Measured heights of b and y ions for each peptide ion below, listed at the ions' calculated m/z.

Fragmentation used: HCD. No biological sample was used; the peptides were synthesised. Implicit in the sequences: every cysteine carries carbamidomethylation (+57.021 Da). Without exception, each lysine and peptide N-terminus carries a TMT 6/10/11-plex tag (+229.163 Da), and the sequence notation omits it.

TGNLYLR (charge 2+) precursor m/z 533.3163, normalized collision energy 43
175.119; 85.01% (y1),
288.203; 9.00% (y2),
331.218; 9.00% (b1),
388.239; 10.00% (b2),
451.266; 6.00% (y3),
502.282; 100.00% (b3),
564.350; 7.00% (y4),
615.366; 73.00% (b4),
678.393; 2.00% (y5),
735.415; 11.00% (y6),
778.430; 24.00% (b5)

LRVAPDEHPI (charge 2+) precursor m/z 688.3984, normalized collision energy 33
229.155; 85.01% (y2),
366.214; 6.00% (y3),
441.274; 22.00% (b6^2),
495.256; 11.00% (y4),
499.355; 2.00% (b2),
505.795; 30.00% (b7^2),
574.325; 100.00% (b8^2),
622.851; 13.00% (b9^2),
669.461; 4.00% (b4),
707.336; 2.00% (y6),
881.541; 33.01% (b6),
1010.583; 29.00% (b7),
1147.642; 46.00% (b8)

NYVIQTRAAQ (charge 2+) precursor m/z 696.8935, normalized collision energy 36
147.076; 43.75% (y1),
218.114; 25.00% (y2),
344.213; 87.50% (b1),
445.252; 6.25% (y4),
507.276; 75.00% (b2),
546.299; 12.50% (y5),
552.822; 62.50% (b7^2),
588.340; 25.00% (b8^2),
606.345; 100.00% (b3),
623.859; 37.50% (b9^2),
719.429; 68.75% (b4),
787.442; 37.50% (y7),
847.488; 31.25% (b5),
886.510; 31.25% (y8),
948.535; 12.50% (b6),
1049.574; 31.25% (y9)

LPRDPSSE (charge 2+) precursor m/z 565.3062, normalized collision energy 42
148.060; 23.00% (y1),
235.092; 24.00% (y2),
343.254; 58.98% (b1),
356.221; 100.00% (b4^2),
419.177; 23.00% (y4),
491.780; 9.00% (b7^2),
534.204; 8.00% (y5),
711.435; 8.00% (b4),
787.358; 46.00% (y7)

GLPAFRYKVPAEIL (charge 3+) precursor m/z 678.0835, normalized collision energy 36
132.102; 23.08% (y1),
245.186; 23.08% (y2),
287.192; 26.92% (b1),
400.276; 73.05% (b2),
436.271; 23.08% (b6^2),
542.318; 26.92% (y5),
568.366; 30.77% (b4),
659.408; 7.69% (y9^2),
696.432; 19.23% (b8^2),
715.434; 11.54% (b5),
732.942; 7.69% (y10^2),
745.966; 23.08% (b9^2),
794.492; 3.85% (b10^2),
816.987; 73.05% (y12^2),
830.011; 23.08% (b11^2),
873.529; 23.08% (y13^2),
894.532; 100.00% (b12^2),
951.074; 3.85% (b13^2),
1161.708; 7.69% (y8)

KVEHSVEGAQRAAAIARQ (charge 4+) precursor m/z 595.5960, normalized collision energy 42
147.076; 85.69% (y1),
294.218; 44.43% (b1^2),
303.178; 9.52% (y2),
318.204; 17.46% (b4^3),
343.752; 19.04% (b2^2),
374.215; 20.63% (y3),
408.273; 100.00% (b3^2),
423.252; 9.52% (b7^3),
428.759; 12.70% (y8^2),
442.259; 31.74% (b8^3),
465.938; 17.46% (b9^3),
476.803; 47.61% (b4^2),
487.299; 23.80% (y4),
492.789; 41.26% (y9^2),
520.319; 76.17% (b5^2),
556.818; 66.65% (y11^2),
558.336; 41.26% (y5),
560.658; 12.70% (b11^3),
569.853; 14.28% (b6^2),
584.337; 15.87% (b12^3),
587.428; 22.22% (b1),
608.016; 17.46% (b13^3),
621.339; 20.63% (y12^2),
629.373; 58.74% (y6),
631.695; 28.56% (b14^3),
634.374; 36.50% (b7^2),
662.885; 36.50% (b8^2),
669.390; 22.22% (b15^3),
670.873; 28.56% (y13^2),
693.069; 31.74% (b16^3),
698.403; 55.57% (b9^2),
700.410; 80.96% (y7),
714.389; 57.13% (y14^2),
762.433; 15.87% (b10^2),
782.919; 20.63% (y15^2),
840.483; 12.70% (b11^2),
847.440; 20.63% (y16^2),
911.520; 12.70% (b13^2),
947.039; 20.63% (b14^2)